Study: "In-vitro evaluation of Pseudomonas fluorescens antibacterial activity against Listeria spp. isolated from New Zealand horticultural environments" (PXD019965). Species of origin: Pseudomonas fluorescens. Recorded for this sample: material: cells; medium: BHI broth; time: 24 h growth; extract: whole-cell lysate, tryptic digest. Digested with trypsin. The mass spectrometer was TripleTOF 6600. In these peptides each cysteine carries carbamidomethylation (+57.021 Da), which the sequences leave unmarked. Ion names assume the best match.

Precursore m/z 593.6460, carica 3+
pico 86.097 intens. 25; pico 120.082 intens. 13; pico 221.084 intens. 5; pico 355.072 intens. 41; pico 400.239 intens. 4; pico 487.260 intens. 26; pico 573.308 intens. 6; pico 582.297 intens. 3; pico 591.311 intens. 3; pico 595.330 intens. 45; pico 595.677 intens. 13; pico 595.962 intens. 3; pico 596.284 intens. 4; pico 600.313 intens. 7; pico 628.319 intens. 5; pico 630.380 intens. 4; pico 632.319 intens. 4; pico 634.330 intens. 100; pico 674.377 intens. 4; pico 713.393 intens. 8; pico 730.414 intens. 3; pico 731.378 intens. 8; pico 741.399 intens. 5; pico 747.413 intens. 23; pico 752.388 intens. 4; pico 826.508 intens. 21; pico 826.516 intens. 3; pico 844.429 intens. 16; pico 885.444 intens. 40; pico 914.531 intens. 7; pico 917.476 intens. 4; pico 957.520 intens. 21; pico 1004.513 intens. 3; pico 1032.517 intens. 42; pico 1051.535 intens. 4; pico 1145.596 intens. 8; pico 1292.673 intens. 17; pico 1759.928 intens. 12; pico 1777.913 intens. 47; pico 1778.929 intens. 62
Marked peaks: y4 = 487.260, y5 = 634.330, y6 = 747.413, b5 = 600.313, b6 = 713.393, b8 = 885.444, b9 = 1032.517, b10 = 1145.596, b10^2 = 573.308, b11 = 1292.673, b5-H2O = 582.297, a9 = 1004.513, prec = 1778.929, imm(L/I) = 86.097, imm(F) = 120.082
Hits:
#1 HVLSYLGDFLFSPQR 90%
Modifications: none; Molecular formula: C84H123N21O22; Precursor error: +0.6 ppm; Intensity explained: 57%; Bonds covered: 6 of 14; Neutral mass: 1777.916 Da